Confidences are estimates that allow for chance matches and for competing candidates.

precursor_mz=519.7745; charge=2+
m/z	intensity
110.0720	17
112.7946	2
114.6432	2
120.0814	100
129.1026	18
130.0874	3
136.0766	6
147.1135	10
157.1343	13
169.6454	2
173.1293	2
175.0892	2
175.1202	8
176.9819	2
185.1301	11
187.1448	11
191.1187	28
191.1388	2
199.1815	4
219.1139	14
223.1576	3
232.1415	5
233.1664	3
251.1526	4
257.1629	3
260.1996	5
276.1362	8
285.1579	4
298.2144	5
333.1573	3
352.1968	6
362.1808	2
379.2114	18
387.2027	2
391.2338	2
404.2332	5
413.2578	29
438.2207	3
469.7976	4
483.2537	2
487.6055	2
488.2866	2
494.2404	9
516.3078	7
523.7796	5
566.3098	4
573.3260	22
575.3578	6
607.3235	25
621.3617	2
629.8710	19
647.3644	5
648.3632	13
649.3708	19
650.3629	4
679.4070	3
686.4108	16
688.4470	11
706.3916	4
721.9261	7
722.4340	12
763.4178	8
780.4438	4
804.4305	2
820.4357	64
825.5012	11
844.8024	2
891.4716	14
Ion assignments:
175.1202,y1
232.1415,y2
379.2114,y3
494.2404,y4
607.3235,y5
706.3916,y6
763.4178,y7
820.4357,y8
891.4716,y9
219.1139,b2
276.1362,b3
333.1573,b4
362.1808,y3-NH3
191.1187,a2
285.1579,int. AGGV
120.0814,immonium F
Likeliest peptide: FAGGVLDFGR
Reliability: 99%
PTMs: none
Elemental formula: C48H71N13O13
Theoretical neutral mass: 1037.5294 Da
Backbone bonds with an ion: 9 of 9
Source protein: Glycerol-3-phosphate dehydrogenase (DEACI_1302, A0A8S0W7E1)
Location: 39-48
Species: Acididesulfobacillus acetoxydans
Measured neutral mass: 1037.534 Da
Specificity: one end was not made by the enzyme
Residues the ladder does not order: none

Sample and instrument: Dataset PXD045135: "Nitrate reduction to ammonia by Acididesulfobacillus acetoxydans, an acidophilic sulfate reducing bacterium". Sample species: Acididesulfobacillus acetoxydans. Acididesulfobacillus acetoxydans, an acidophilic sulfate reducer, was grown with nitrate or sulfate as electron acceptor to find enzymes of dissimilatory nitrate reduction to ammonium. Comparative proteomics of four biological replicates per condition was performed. The sample: strain: DSM 29876; material: cells; medium: anoxic basal medium with glycerol and yeast extract; time: mid-exponential phase; treatment: nitrate as electron acceptor (20 mM nitrate). Protein cleavage by trypsin. Run on Orbitrap Exploris 480, fragmented with HCD.